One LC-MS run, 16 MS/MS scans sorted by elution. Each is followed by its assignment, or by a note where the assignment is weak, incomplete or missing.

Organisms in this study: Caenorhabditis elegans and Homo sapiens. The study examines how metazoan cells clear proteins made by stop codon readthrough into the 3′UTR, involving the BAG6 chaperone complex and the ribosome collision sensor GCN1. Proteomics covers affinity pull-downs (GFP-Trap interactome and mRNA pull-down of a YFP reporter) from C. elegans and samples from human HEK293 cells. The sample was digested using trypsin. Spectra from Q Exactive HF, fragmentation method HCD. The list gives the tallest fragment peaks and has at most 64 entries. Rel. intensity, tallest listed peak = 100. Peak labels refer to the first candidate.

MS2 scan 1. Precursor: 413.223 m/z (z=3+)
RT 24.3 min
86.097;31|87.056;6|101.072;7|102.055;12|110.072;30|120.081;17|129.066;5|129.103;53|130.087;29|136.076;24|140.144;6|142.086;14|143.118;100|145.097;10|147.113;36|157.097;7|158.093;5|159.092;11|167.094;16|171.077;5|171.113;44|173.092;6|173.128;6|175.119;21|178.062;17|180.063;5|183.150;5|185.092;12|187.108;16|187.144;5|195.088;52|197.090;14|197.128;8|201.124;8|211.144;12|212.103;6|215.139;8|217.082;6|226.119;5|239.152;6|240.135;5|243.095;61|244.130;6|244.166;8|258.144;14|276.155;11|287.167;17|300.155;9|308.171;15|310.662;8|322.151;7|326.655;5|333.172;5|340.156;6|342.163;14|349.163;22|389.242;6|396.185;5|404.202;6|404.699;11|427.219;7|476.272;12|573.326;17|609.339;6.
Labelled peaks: 86.097 [imm(L/I)] | 87.056 [imm(N)] | 102.055 [imm(E)] | 110.072 [imm(H)] | 129.103 [y1-18] | 130.087 [y1-17] | 147.113 [y1] | 167.094 [a2] | 195.088 [b2] | 258.144 [y2-18] | 276.155 [y2] | 287.167 [y5^2+] | 308.171 [b3] | 333.172 [b6^2+] | 389.242 [y3] | 427.219 [internal-PSLE] | 476.272 [y4] | 573.326 [y5]
Leading candidate: GHLGK(+58.01)NPSLEK
Confidence: likely

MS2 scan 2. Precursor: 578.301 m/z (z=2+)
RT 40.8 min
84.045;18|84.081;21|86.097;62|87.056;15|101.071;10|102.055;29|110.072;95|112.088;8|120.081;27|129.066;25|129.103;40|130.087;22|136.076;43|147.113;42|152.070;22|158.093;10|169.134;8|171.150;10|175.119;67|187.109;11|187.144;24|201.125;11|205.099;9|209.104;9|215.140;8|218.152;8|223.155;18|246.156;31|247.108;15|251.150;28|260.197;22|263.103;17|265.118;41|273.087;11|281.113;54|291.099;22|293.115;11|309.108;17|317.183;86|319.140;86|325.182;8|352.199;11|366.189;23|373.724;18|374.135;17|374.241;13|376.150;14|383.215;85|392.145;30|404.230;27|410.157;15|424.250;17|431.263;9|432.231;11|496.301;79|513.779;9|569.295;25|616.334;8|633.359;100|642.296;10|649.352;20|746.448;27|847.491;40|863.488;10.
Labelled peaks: none made
Leading candidate: not identified

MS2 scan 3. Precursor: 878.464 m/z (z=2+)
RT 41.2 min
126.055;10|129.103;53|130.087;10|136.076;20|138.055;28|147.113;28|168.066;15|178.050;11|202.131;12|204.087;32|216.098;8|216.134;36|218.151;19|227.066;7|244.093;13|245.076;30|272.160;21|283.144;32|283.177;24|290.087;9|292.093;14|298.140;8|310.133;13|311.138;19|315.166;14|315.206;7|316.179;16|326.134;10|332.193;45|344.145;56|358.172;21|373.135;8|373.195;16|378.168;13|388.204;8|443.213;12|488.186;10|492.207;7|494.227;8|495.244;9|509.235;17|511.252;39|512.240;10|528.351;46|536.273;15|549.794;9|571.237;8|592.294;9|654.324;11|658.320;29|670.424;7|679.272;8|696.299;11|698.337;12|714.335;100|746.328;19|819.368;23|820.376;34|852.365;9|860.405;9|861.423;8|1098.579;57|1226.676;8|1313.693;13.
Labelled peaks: 129.103 [y1-18] | 130.087 [y1-17] | 147.113 [y1] | 227.066 [b2-18] | 245.076 [b2] | 326.134 [b3-18] | 344.145 [b3] | 373.135 [internal-DDAA] | 443.213 [b4] | 512.240 [b5-18] | 528.351 [y4] | 549.794 [y10^2+] | 571.237 [internal-PTDDAA] | 670.424 [y6] | 1098.579 [y10] | 1226.676 [y11]
Leading candidate: EDVVSKPTDDAAPK(+57.02)VK
Confidence: likely

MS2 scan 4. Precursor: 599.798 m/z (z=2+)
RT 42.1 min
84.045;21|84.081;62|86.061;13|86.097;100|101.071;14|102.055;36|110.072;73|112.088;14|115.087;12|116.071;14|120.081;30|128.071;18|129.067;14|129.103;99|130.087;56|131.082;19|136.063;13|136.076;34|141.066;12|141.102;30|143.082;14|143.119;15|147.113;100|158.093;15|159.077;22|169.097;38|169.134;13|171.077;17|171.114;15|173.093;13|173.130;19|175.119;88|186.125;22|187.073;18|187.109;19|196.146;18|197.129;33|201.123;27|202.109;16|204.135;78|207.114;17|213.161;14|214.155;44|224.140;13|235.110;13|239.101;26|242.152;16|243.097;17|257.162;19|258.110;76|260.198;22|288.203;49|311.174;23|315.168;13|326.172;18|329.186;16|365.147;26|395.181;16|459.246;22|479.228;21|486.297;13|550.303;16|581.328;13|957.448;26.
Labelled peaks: none made
Leading candidate: unassigned

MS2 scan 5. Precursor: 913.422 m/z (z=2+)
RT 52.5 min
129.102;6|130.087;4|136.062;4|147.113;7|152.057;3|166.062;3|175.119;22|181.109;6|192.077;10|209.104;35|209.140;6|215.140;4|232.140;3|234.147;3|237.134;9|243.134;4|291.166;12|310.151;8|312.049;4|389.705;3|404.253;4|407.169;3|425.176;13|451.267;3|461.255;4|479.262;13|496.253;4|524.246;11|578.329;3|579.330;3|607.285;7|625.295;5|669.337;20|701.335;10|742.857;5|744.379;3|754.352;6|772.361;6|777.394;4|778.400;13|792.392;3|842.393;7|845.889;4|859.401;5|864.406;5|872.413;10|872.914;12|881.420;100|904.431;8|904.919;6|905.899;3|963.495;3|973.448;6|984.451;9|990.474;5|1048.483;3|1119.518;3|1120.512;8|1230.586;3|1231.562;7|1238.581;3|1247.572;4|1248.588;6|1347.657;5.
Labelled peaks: 175.119 [y1] | 181.109 [a2] | 209.104 [b2] | 310.151 [b3] | 407.169 [b4-18] | 425.176 [b4] | 496.253 [a5] | 524.246 [b5] | 607.285 [b6-18] | 625.295 [b6] | 669.337 [y11-64^2+] | 701.335 [y11^2+] | 754.352 [b7-18] | 772.361 [b7] | 778.400 [y6-64] | 842.393 [y6] | 881.420 [precursor-64^2+] | 984.451 [b9] | 990.474 [y8-64]
Leading candidate: AHTDVTFPDM(+15.99)SNYRR
Confidence: confident
Mods: oxidation on M10 | Monoisotopic mass: 1824.8213 Da | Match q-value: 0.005 | Protein: Cytochrome b-c1 complex subunit Rieske, mitochondrial (isp-1, O44512) | Organism: Caenorhabditis elegans | Specificity: one end was not made by the enzyme

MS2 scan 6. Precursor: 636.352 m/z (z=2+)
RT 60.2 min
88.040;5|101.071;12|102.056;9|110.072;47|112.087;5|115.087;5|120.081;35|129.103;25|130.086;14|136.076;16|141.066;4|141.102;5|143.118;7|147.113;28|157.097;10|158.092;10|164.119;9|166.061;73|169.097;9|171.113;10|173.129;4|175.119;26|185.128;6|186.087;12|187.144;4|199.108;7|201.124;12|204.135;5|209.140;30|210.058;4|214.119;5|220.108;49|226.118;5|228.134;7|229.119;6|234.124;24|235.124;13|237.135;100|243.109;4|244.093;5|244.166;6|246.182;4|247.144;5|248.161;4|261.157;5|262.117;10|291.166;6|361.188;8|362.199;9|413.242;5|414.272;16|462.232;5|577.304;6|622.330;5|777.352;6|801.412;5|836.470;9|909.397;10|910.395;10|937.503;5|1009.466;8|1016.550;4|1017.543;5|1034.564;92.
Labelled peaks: 110.072 [imm(H)] | 112.087 [imm(R-17)] | 136.076 [imm(Y)] | 158.092 [y1-17] | 175.119 [y1] | 209.140 [a2] | 237.135 [b2] | 413.242 [internal-PTTI] | 577.304 [y10-18^2+] | 622.330 [y5] | 836.470 [y7] | 937.503 [y8] | 1016.550 [y9-18] | 1017.543 [y9-17] | 1034.564 [y9]
Leading candidate: VHPTTIINGYR at M+1
Confidence: confident
Mods: none | Monoisotopic mass: 1269.6830 Da | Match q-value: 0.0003 | Protein: T-complex protein 1 subunit alpha (cct-1, P41988) | Organism: Caenorhabditis elegans

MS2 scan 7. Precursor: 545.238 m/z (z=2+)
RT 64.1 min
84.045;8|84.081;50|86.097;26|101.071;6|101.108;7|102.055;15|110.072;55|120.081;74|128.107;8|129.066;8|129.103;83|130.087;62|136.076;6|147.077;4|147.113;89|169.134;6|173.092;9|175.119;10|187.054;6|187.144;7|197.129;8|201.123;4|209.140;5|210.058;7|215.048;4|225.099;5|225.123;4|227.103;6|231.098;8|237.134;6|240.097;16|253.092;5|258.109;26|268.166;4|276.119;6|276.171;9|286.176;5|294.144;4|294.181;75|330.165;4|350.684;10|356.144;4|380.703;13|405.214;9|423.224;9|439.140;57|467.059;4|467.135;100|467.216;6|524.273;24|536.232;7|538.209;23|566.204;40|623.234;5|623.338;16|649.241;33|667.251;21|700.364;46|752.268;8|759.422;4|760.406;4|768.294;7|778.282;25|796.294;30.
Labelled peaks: 84.045 [imm(E-18)] | 84.081 [imm(K-17)] | 101.108 [imm(K)] | 102.055 [imm(E)] | 110.072 [imm(H)] | 120.081 [imm(F)] | 129.103 [y1-18] | 130.087 [y1-17] | 147.113 [y1] | 187.054 [a2] | 201.123 [internal-VT] | 209.140 [internal-HV-28] | 215.048 [b2] | 225.099 [internal-DH-28] | 231.098 [internal-TE] | 237.134 [internal-HV] | 253.092 [internal-DH] | 276.171 [y2-18] | 294.181 [y2] | 330.165 [internal-VTE] | 380.703 [y6^2+] | 405.214 [y3-18] | 423.224 [y3] | 439.140 [a4] | 467.135 [b4] | 524.273 [y4] | 536.232 [precursor-18^2+] | 538.209 [a5] | 566.204 [b5] | 623.338 [y5] | 649.241 [b6-18] | 667.251 [b6] | 760.406 [y6] | 768.294 [a7] | 778.282 [b7-18] | 796.294 [b7]
Leading candidate: C(+39.99)ADHVTEFK
Confidence: likely

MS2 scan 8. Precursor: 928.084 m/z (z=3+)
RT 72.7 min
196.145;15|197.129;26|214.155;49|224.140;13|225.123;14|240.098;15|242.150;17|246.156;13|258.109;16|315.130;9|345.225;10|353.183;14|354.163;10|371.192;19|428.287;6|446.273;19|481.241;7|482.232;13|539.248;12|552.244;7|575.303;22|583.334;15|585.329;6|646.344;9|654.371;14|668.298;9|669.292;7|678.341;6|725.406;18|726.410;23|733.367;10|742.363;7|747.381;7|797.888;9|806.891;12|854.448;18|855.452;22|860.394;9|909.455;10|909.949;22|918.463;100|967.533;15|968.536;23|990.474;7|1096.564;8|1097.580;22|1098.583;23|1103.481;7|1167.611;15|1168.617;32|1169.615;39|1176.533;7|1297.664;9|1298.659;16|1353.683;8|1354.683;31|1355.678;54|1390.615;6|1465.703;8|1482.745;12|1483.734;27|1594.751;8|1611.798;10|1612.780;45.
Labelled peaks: 482.232 [b4-17] | 552.244 [b9^2+] | 575.303 [y5] | 646.344 [y6] | 747.381 [y7] | 860.394 [b7] | 990.474 [y10] | 1103.481 [b9] | 1176.533 [y12] | 1390.615 [b12]
Leading candidate: RNLDETMNESTVSEAN(+0.98)GDATAPTTEK
Confidence: probable
Mods: deamidation on N16 | Monoisotopic mass: 2781.2247 Da | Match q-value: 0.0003 | Protein: Putative H/ACA ribonucleoprotein complex subunit 2-like protein (Y48A6B.3, Q9XXD4) | Organism: Caenorhabditis elegans

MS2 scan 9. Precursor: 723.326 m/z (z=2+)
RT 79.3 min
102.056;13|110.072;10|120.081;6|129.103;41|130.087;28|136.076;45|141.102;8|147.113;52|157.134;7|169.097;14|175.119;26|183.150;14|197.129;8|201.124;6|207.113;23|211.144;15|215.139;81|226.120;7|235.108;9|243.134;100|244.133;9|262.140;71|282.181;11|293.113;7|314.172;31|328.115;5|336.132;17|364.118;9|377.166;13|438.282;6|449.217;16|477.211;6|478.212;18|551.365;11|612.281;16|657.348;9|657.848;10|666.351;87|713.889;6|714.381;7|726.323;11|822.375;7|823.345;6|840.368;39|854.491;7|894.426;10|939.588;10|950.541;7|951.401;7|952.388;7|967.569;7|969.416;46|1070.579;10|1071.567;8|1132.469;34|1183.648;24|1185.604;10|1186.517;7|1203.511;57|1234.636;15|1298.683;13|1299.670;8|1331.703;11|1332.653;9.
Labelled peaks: 102.056 [imm(E)] | 136.076 [imm(Y)] | 175.119 [y1] | 215.139 [a2] | 243.134 [b2] | 314.172 [b3] | 726.323 [y5] | 823.345 [y6-17] | 840.368 [y6] | 951.401 [y7-18] | 952.388 [y7-17] | 969.416 [y7] | 1132.469 [y8] | 1203.511 [y9]
Leading candidate: LEAYENN(+0.98)YIC(+57.02)R
Confidence: unlikely

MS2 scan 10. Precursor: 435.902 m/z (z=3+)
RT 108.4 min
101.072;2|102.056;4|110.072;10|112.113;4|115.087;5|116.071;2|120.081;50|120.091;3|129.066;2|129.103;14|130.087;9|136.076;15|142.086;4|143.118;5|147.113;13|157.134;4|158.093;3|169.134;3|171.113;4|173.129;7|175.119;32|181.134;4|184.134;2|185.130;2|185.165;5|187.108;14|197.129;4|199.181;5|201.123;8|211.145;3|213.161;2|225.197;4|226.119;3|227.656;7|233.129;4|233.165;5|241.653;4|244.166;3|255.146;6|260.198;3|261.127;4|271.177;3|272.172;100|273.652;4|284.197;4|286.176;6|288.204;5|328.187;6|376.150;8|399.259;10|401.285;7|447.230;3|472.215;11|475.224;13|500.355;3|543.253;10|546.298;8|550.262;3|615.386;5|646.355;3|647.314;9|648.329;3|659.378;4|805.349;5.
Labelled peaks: 136.076 [imm(Y)] | 158.093 [y1-17] | 175.119 [y1] | 255.146 [y2-17] | 272.172 [y2] | 273.652 [b4^2+] | 286.176 [b2] | 376.150 [internal-PYD] | 399.259 [b3] | 447.230 [internal-K(+58.01)IM(+15.99)] | 546.298 [b4] | 550.262 [y4] | 647.314 [y5] | 659.378 [b5]
Leading candidate: VK(+58.01)IM(+15.99)LPYDPR
Confidence: likely

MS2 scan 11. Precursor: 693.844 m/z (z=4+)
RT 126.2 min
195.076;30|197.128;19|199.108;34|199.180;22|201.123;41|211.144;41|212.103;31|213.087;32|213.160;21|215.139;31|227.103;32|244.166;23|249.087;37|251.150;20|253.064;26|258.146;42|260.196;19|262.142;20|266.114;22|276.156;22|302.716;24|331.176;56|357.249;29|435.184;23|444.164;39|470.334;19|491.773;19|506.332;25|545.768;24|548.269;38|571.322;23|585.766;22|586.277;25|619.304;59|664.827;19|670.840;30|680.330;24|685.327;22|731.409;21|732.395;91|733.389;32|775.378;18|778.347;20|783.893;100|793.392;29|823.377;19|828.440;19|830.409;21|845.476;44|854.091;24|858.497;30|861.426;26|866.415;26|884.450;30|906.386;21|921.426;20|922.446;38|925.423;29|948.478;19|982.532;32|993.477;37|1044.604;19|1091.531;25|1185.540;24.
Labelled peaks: 195.076 [b2-17] | 212.103 [b2] | 258.146 [y2-18] | 266.114 [b3-17] | 276.156 [y2] | 491.773 [y9^2+] | 548.269 [y5] | 619.304 [y6] | 664.827 [y23^4+] | 670.840 [y12^2+] | 680.330 [b17^3+] | 732.395 [y7] | 775.378 [y14-17^2+] | 783.893 [y14^2+] | 828.440 [b7] | 845.476 [y8] | 982.532 [y9]
Leading candidate: NPAEIRFNFDPETEQHLIASNAEK at M+2
Confidence: probable
Mods: none | Monoisotopic mass: 2769.3358 Da | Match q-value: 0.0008 | Protein: Trimethylguanosine synthase (tgs-1, Q94013) | Organism: Caenorhabditis elegans

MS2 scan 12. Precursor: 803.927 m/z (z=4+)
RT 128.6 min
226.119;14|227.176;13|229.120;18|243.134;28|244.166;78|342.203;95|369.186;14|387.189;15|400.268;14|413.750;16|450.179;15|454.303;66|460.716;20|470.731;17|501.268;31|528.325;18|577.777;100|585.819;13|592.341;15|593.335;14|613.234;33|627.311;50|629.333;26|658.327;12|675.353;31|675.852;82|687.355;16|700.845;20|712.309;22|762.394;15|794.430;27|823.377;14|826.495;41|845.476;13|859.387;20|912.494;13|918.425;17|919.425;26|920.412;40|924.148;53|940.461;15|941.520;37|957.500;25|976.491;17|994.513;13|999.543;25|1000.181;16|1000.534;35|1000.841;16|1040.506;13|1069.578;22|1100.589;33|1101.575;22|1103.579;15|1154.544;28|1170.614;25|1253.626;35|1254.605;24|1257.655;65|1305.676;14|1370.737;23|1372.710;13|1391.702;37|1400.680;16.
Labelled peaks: 244.166 [y2] | 342.203 [b3] | 400.268 [y3] | 413.750 [y7^2+] | 528.325 [y4] | 585.819 [y10^2+] | 629.333 [y11^2+] | 687.355 [y18^3+] | 826.495 [y7] | 924.148 [y24^3+] | 941.520 [y8] | 1000.181 [y26^3+] | 1069.578 [y9] | 1170.614 [y10] | 1257.655 [y11] | 1370.737 [y12]
Leading candidate: VLEVPQTERVNDVDVFLSTQDGQIQRPK at M+2
Confidence: possible
Alternatives: VIEVPQTERVNDVDVFLSTQDGQIQRPK at M+2, possible
The I/L forms fit the peaks equally well.

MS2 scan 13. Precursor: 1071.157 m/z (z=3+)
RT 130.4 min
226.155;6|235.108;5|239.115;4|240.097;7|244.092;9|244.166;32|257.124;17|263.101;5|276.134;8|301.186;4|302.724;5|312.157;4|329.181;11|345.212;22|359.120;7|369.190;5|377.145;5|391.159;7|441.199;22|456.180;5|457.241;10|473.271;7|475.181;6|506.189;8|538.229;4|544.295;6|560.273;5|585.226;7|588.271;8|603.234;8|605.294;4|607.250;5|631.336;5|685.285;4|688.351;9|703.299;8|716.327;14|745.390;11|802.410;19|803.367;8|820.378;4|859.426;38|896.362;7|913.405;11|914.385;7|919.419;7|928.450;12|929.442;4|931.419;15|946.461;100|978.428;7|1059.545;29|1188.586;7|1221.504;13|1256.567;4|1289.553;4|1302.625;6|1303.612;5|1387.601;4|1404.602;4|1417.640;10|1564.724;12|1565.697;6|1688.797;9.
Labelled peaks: 226.155 [y2-18] | 235.108 [internal-DF-28] | 244.092 [internal-DQ] | 244.166 [y2] | 257.124 [internal-QQ] | 263.101 [internal-DF] | 276.134 [internal-FQ] | 301.186 [a3] | 312.157 [b3-17] | 329.181 [b3] | 345.212 [y3] | 359.120 [internal-DNE] | 377.145 [internal-FDN] | 391.159 [internal-DFQ] | 441.199 [internal-PDLD] | 457.241 [b4] | 473.271 [y4] | 506.189 [internal-FDNE] | 538.229 [internal-DFQF] | 588.271 [internal-PDLDF] | 631.336 [y6] | 688.351 [y7] | 716.327 [internal-PDLDFQ] | 745.390 [y8] | 802.410 [y9] | 803.367 [b8] | 859.426 [y10] | 913.405 [b9-18] | 914.385 [b9-17] | 928.450 [y11-18] | 929.442 [y11-17] | 931.419 [b9] | 946.461 [y11] | 1059.545 [y12] | 1188.586 [y13] | 1256.567 [b12] | 1302.625 [y14] | 1417.640 [y15] | 1564.724 [y16]
Leading candidate: SLQQSGSDQPDLDFQFDNEISGGGGSAQTPK at M+1
Confidence: confident
Mods: none | Monoisotopic mass: 3209.4385 Da | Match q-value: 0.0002 | Protein: La-related protein 1 (larp-1, D5MCN2) | Organism: Caenorhabditis elegans

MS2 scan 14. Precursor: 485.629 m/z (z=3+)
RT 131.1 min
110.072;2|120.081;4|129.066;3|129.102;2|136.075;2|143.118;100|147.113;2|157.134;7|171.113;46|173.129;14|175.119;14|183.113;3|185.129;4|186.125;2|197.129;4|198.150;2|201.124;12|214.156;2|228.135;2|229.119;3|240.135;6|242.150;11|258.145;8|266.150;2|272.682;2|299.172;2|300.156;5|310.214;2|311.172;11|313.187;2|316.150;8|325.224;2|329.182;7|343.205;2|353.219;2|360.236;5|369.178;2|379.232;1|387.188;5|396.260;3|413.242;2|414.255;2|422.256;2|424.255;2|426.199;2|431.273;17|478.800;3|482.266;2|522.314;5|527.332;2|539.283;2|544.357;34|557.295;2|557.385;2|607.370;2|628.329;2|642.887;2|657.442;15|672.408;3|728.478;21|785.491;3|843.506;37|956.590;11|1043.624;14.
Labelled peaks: 129.066 [internal-AG] | 143.118 [a2] | 157.134 [internal-AI-28] | 171.113 [b2] | 173.129 [internal-LS-28] | 175.119 [y1] | 183.113 [internal-LS-18] | 185.129 [internal-AI] | 201.124 [internal-LS] | 214.156 [a3] | 228.135 [internal-VAG] | 229.119 [internal-LD] | 240.135 [internal-GLS-18] | 242.150 [b3] | 258.145 [internal-GLS] | 272.682 [y4^2+] | 299.172 [b4] | 300.156 [internal-LDA] | 316.150 [internal-SLD] | 329.182 [internal-AGLS] | 360.236 [y2] | 387.188 [internal-SLDA] | 413.242 [internal-LDAI] | 422.256 [y7^2+] | 431.273 [y3] | 478.800 [y8^2+] | 522.314 [y9^2+] | 527.332 [y4-17] | 544.357 [y4] | 607.370 [y11^2+] | 642.887 [y12^2+] | 657.442 [y5] | 728.478 [y6] | 843.506 [y7] | 956.590 [y8] | 1043.624 [y9]
Leading candidate: AVAGLSLDAILAK(+57.02)R
Confidence: probable
Mods: carbamidomethylation on K13 | Monoisotopic mass: 1453.8617 Da | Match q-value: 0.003 | Protein: Large ribosomal subunit protein eL24 (rpl-24, O01868) | Organism: Caenorhabditis elegans

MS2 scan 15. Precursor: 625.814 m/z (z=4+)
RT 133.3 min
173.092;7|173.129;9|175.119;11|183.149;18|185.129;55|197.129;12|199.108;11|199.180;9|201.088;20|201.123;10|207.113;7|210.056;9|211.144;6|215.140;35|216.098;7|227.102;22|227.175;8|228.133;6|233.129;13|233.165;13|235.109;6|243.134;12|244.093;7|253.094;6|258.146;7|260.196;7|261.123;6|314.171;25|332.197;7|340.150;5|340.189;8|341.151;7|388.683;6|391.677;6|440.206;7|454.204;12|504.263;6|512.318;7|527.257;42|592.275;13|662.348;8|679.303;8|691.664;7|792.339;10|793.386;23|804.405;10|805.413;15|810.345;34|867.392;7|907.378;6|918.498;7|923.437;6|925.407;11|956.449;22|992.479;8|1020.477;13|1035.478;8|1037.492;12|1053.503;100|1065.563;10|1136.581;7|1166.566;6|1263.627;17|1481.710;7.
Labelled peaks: 185.129 [b2] | 258.146 [y2-18] | 314.171 [b3] | 388.683 [y6-17^2+] | 527.257 [y8^2+] | 592.275 [internal-PELHD] | 662.348 [y5] | 679.303 [internal-PELHDS] | 691.664 [y17^3+] | 793.386 [y6] | 867.392 [y14^2+] | 956.449 [y7] | 1035.478 [y8-18] | 1053.503 [y8] | 1263.627 [y10] | 1481.710 [y12]
Leading candidate: LAEIPELHDSMPLPYMTREEK at M+1
Confidence: confident
Mods: none | Monoisotopic mass: 2498.2185 Da | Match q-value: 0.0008 | Protein: Acyl-coenzyme A oxidase acox-1.1 (acox-1.1, O62140) | Organism: Caenorhabditis elegans

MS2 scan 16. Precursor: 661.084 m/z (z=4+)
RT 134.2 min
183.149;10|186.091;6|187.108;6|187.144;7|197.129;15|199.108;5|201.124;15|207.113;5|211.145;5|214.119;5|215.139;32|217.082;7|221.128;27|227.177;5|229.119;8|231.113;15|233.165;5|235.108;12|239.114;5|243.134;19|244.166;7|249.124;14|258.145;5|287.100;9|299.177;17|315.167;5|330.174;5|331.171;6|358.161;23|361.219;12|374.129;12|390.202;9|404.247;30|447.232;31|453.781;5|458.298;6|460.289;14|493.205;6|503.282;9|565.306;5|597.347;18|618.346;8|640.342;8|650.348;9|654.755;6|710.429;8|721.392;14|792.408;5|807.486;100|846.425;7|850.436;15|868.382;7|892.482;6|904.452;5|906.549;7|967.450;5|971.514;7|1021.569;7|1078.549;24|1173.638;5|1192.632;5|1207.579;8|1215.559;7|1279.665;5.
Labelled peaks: 183.149 [internal-PL-28] | 187.108 [internal-VS] | 197.129 [internal-VP] | 201.124 [internal-TV] | 207.113 [internal-FS-28] | 211.145 [internal-PL] | 221.128 [a2] | 229.119 [internal-N(+0.98)L] | 231.113 [b2-18] | 235.108 [internal-FS] | 239.114 [internal-HT] | 249.124 [b2] | 287.100 [internal-GND] | 299.177 [y5^2+] | 361.219 [y3] | 374.129 [internal-SGND] | 404.247 [y7^2+] | 453.781 [y8^2+] | 460.289 [y4] | 597.347 [y5] | 640.342 [y12^2+] | 710.429 [y6] | 807.486 [y7] | 868.382 [b16^2+] | 906.549 [y8] | 1021.569 [y9] | 1192.632 [y11] | 1215.559 [b11] | 1279.665 [y12]
Leading candidate: FTVN(+0.98)LHTNTADFSGNDVPLHVSVR
Confidence: possible
Alternatives: FTVNLHTN(+0.98)TADFSGNDVPLHVSVR, possible
Positional isomers that this scan does not fully resolve.
Protein: 32 kDa GBP (lec-2, Q20684) | Organism: Caenorhabditis elegans